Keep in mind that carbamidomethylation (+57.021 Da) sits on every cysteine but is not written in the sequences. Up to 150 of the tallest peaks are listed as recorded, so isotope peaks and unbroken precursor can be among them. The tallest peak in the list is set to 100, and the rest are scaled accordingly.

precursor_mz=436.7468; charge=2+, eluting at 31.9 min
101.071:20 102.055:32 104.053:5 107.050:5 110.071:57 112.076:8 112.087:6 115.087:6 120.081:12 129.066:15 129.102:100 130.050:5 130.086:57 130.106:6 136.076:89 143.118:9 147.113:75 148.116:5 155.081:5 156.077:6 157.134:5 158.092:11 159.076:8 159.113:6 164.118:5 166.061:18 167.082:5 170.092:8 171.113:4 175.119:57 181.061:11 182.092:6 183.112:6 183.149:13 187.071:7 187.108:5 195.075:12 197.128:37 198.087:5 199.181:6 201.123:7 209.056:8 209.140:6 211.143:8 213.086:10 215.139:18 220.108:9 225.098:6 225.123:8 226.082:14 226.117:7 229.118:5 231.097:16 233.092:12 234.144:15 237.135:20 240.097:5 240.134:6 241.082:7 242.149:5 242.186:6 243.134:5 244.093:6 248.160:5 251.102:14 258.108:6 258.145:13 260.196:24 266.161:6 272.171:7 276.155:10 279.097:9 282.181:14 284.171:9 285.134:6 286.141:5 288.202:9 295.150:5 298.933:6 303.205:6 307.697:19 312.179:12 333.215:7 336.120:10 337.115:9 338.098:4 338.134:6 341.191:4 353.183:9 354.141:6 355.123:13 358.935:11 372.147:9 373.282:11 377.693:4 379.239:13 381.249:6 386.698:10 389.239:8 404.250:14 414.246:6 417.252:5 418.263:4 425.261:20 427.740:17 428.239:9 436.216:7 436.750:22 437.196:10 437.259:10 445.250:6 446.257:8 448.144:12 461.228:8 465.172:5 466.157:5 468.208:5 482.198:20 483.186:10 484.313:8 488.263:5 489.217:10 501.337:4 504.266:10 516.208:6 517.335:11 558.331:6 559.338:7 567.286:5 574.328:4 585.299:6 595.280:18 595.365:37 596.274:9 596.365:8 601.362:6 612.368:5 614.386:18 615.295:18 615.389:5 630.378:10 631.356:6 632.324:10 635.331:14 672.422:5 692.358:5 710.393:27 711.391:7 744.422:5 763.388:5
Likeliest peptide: QNEQLLK (80%) or QNEQLIK (20%)
Observed mass: 871.479 Da
Fragment annotation, assuming the first:
y1	147.113
y2	260.196
y3	373.282
y4	501.337
y5	630.378
y6	744.422
b3	372.147
y1-H2O	129.102
y1-NH3	130.086
y2-H2O	242.186
y4-NH3	484.313
y5-H2O	612.368
b2-H2O	225.098
b2-NH3	226.082
b3-H2O	354.141
b3-NH3	355.123
b4-H2O	482.198
b4-NH3	483.186
b5-H2O	595.280
b5-NH3	596.274
a1	101.071
precursor-H2O++	427.740
imm. E	102.055
y1-H2O isotope	130.106
y1 isotope	148.116
precursor-H2O++ isotope	428.239

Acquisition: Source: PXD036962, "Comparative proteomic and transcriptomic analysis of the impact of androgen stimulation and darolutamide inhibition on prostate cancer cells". The biological source of the sample is Homo sapiens. Experimental condition: strain: VCaP; material: prostate cancer cell line. The enzyme used for digestion was trypsin. Instrument = Q Exactive Plus; fragmentation = HCD.